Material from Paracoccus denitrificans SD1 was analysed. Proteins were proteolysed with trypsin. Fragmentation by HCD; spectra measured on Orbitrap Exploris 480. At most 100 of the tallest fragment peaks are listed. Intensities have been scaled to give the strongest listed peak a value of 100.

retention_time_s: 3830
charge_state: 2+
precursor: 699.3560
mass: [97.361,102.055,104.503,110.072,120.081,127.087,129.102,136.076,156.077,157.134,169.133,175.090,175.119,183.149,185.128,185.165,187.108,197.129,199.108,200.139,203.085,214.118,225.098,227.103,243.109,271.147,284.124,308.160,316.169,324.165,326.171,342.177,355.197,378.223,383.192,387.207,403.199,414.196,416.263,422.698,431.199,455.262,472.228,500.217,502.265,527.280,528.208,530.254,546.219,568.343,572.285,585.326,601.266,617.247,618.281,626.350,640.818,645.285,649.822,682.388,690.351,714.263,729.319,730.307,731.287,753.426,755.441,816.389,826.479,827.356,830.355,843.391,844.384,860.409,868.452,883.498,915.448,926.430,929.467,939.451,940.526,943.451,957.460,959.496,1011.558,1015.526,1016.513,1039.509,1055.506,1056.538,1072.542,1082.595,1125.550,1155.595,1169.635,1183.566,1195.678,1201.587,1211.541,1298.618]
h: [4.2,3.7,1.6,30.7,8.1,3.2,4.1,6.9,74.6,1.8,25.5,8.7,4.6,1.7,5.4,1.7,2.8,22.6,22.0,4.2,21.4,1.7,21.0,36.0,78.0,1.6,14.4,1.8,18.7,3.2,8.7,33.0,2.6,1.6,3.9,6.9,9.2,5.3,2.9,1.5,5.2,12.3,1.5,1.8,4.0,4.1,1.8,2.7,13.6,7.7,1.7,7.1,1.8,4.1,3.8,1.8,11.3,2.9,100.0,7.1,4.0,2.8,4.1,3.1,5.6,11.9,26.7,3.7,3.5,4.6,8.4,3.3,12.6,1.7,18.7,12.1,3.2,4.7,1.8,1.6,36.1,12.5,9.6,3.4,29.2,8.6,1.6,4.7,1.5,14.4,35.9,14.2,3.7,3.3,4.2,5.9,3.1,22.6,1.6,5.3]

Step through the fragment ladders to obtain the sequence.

Given a precursor m/z of 699.3560 and a charge of 2+, the neutral mass equals 1396.697 Da.

y series (read from the C-terminus; start 19.018, water plus a proton):
y1 156.077: +137.059 = H
y2 243.109: +87.032 = S
y3 342.177: +99.068 = V
y4 455.262: +113.085 = L/I
y5 568.343: +113.081 = L/I
y6 682.388: +114.045 = N
y7 753.426: +71.038 = A
y8 868.452: +115.026 = D
y9 1015.526: +147.074 = F
y10 1072.542: +57.016 = G
y11 1201.587: +129.045 = E
Last y -> MH+ (whole peptide): 196.12 = a gap that could be P + V

The b series goes from the N-terminus, and its starting value is a proton (1.007):
b2 197.129: +196.122 = a gap that could be P + V
b3 326.171: +129.042 = E
b4 383.192: +57.021 = G
b6 645.285: +262.093 = a gap that could be D + F, or M + M
b 943.451: +298.166 = residues left unassigned
b 1056.538: +113.087 = L/I
b 1155.595: +99.057 = V
MH+ less water exceeds the last b ion by 224.10, corresponding to a gap that could be H + S

From these steps alone: <196.122>EGFDANLLVSH. I and L are not distinguished.

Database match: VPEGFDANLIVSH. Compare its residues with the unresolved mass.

- VP: calculated 196.121, observed 196.122
The whole peptide comes to 1396.699 Da, against 1396.697 measured.

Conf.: high
Matched peaks: Imm-E at 102.055 | Imm-H at 110.072 | Imm-F at 120.081 | y1 at 156.077 | a2 at 169.133 | int(VS) at 187.108 | b2 at 197.129 | int(PE-CO) at 199.108 | y2-H2O at 225.098 | int(PE) at 227.103 | y2 at 243.109 | int(PEG) at 284.124 | b3-H2O at 308.160 | y3-H2O at 324.165 | b3 at 326.171 | y3 at 342.177 | a4 at 355.197 | b4 at 383.192 | int(DANL) at 414.196 | y4 at 455.262 | int(PEGFD) at 546.219 | y5 at 568.343 | y12-H2O²⁺ at 640.818 | b6 at 645.285 | y12²⁺ at 649.822 | y6 at 682.388 | prec-H2O²⁺ at 690.351 | y7 at 753.426 | y8 at 868.452 | b9-NH3 at 926.430 | b9 at 943.451 | y9 at 1015.526 | b10-NH3 at 1039.509 | y10-NH3 at 1055.506 | b10 at 1056.538 | y10 at 1072.542 | b11 at 1155.595 | y11-H2O at 1183.566 | y11 at 1201.587